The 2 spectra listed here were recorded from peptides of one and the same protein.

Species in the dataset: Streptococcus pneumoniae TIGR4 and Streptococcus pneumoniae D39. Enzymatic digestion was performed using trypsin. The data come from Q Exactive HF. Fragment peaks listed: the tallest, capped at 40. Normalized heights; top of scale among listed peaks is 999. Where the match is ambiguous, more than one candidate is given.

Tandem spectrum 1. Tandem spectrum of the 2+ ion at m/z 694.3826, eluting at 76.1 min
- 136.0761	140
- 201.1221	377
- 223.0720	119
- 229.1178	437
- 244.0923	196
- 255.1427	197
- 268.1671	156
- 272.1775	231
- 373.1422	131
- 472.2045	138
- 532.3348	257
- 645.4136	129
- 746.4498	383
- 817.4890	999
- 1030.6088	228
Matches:
* VEENVATIFLPR - 0.99
Ion assignments:
- 136.0761	140 = unknown
- 201.1221	377 = a2
- 223.0720	119 = unknown
- 229.1178	437 = b2
- 244.0923	196 = internal EN
- 255.1427	197 = y2-NH3
- 268.1671	156 = unknown
- 272.1775	231 = unknown
- 373.1422	131 = unknown
- 472.2045	138 = b4
- 532.3348	257 = y4
- 645.4136	129 = y5
- 746.4498	383 = y6
- 817.4890	999 = y7
- 1030.6088	228 = y9

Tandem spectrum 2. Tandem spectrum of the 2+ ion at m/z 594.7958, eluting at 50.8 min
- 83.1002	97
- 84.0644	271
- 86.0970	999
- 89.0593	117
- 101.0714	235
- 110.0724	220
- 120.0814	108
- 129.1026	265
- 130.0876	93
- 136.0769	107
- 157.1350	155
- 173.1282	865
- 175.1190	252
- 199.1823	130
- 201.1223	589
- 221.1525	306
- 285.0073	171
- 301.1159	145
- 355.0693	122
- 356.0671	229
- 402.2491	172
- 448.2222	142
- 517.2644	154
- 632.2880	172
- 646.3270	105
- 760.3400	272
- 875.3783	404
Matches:
* SLIDQDDNLR - 0.99
Ion assignments:
- 83.1002	97 = unknown
- 84.0644	271 = unknown
- 86.0970	999 = L/I immonium
- 89.0593	117 = unknown
- 101.0714	235 = Q immonium
- 110.0724	220 = unknown
- 120.0814	108 = unknown
- 129.1026	265 = unknown
- 130.0876	93 = unknown
- 136.0769	107 = unknown
- 157.1350	155 = unknown
- 173.1282	865 = a2
- 175.1190	252 = y1
- 199.1823	130 = unknown
- 201.1223	589 = b2
- 221.1525	306 = unknown
- 285.0073	171 = unknown
- 301.1159	145 = unknown
- 355.0693	122 = unknown
- 356.0671	229 = unknown
- 402.2491	172 = y3
- 448.2222	142 = unknown
- 517.2644	154 = y4
- 632.2880	172 = y5
- 646.3270	105 = unknown
- 760.3400	272 = y6
- 875.3783	404 = y7

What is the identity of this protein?
Chromosomal replication initiator protein DnaA (dnaA, Q04N63, Streptococcus pneumoniae).

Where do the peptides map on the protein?
VEENVATIFLPR (35-46), SLIDQDDNLR (433-442).

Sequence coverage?
5% coverage, from 22 of 453 residues.